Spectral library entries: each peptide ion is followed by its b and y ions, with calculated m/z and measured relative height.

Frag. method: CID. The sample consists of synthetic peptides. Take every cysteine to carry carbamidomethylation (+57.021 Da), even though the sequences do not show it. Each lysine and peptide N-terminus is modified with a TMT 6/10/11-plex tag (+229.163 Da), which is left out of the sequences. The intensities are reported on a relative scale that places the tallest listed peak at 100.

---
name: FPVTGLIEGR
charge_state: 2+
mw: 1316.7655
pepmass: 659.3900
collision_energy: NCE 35
moz: [1143.66, 1086.64, 957.60, 941.54, 844.49, 745.42, 731.43, 674.41, 644.37, 573.36, 474.27, 422.75, 377.24, 232.14]
ab: [3, 21, 9, 100, 16, 4, 6, 2, 3, 5, 3, 1, 38, 12]
label: ["b(9)+", "b(8)+", "b(7)+", "y(9)+", "y(8)+", "y(7)+", "b(5)+", "b(4)+", "y(6)+", "b(3)+", "y(4)+", "y(8)++", "b(1)+", "y(2)+"]

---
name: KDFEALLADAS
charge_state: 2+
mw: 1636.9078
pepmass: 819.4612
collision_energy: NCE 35
moz: [1346.81, 1275.77, 1162.69, 1049.60, 978.57, 936.47, 849.52, 766.94, 731.42, 702.46, 673.91, 660.36, 638.39, 587.43, 581.85, 525.31, 476.24]
ab: [2, 5, 12, 8, 7, 2, 2, 59, 94, 16, 44, 2, 100, 3, 96, 40, 5]
label: ["b(8)+", "b(7)+", "b(6)+", "b(5)+", "b(4)+", "y(9)+", "b(3)+", "b(10)++", "b(9)++", "b(2)+", "b(8)++", "y(7)+", "b(7)++", "b(1)+", "b(6)++", "b(5)++", "y(5)+"]

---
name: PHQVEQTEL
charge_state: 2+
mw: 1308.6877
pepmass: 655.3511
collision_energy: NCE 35
moz: [1049.56, 948.51, 846.42, 820.45, 691.41, 619.29, 592.34, 589.80, 525.28, 490.25, 474.76, 464.28, 410.73, 362.19, 346.21]
ab: [3, 16, 1, 18, 18, 3, 9, 100, 16, 3, 33, 6, 7, 3, 2]
label: ["b(7)+", "b(6)+", "y(7)+", "b(5)+", "b(4)+", "y(5)+", "b(3)+", "b(8)++", "b(7)++", "y(4)+", "b(6)++", "b(2)+", "b(5)++", "y(3)+", "b(4)++"]

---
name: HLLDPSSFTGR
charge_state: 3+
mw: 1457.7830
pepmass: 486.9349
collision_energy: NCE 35
moz: [866.40, 751.37, 708.42, 654.32, 642.84, 614.33, 593.40, 567.29, 563.81, 480.26, 446.76, 433.70, 403.24, 376.19, 367.23, 354.72, 333.19, 297.20, 240.66, 232.14, 175.12]
ab: [10, 35, 48, 10, 3, 9, 19, 17, 1, 28, 8, 19, 6, 84, 15, 100, 5, 11, 3, 2, 6]
label: ["y(8)+", "y(7)+", "b(4)+", "y(6)+", "b(10)++", "b(9)++", "b(3)+", "y(5)+", "b(8)++", "y(4)+", "b(6)++", "y(8)++", "b(5)++", "y(7)++", "b(1)+", "b(4)++", "y(3)+", "b(3)++", "b(2)++", "y(2)+", "y(1)+"]